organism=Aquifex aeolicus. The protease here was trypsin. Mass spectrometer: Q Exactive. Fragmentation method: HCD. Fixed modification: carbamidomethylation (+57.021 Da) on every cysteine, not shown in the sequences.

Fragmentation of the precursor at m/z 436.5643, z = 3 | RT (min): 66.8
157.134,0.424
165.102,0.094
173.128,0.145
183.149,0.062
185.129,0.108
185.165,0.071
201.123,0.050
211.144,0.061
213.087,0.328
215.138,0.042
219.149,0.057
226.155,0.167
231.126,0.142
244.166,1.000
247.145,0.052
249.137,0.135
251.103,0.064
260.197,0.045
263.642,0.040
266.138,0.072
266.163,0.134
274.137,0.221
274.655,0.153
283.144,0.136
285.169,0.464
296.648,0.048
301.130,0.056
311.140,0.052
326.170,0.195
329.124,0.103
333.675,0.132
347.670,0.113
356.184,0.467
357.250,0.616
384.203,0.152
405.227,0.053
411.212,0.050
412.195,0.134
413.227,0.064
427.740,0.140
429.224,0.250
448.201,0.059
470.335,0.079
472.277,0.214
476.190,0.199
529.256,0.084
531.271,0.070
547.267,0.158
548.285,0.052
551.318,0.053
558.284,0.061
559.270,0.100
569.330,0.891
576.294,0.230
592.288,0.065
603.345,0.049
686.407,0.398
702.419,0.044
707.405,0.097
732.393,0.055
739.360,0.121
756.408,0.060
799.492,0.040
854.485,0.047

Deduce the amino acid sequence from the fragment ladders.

With m/z 436.5643 and charge 3+, the precursor has a neutral mass of 1306.671 Da.

y ladder (C-terminus first), start = water + proton (19.018):
y2 244.166: +225.148 = a gap, perhaps K + P
y3 357.250: +113.084 = L/I
y4 472.277: +115.027 = D
y5 569.330: +97.053 = P
y6 732.393: +163.063 = Y
Last y ion to MH+: 575.29 = residues not identified by this step

Starting from a proton (1.007), the b series reads from the N-terminus:
b2 266.163: +265.156 = a gap, perhaps H + K
b3 429.224: +163.061 = Y
b4 576.294: +147.070 = F
b5 739.360: +163.066 = Y

From these steps alone: {265.156}YFYPDL{225.148}. Read L as L or I.

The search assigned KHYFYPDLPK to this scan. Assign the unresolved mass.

KH accounts for the 265.156 gap (calc. 265.154).
PK accounts for the 225.148 gap (calc. 225.148).
The whole peptide comes to 1306.671 Da, against 1306.671 measured.

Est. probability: 99%
Labelled peaks: y2 244.17; y5 569.33; y3 357.25; y5 2+ 285.17; internal-PD 213.09; b3 429.22; b4 576.29; y4 472.28; internal-PDL 326.17; y2-H2O 226.16; internal-YF-CO 283.14; b2-NH3 249.14; b3-NH3 412.20; b2 266.16; b5 739.36; b4-NH3 559.27; internal-LP-CO 183.15; internal-LP 211.14; b4-H2O 558.28; internal-HYF 448.20; internal-HY 301.13; y6 732.39; y5-H2O 551.32; internal-YF 311.14; b3-H2O 411.21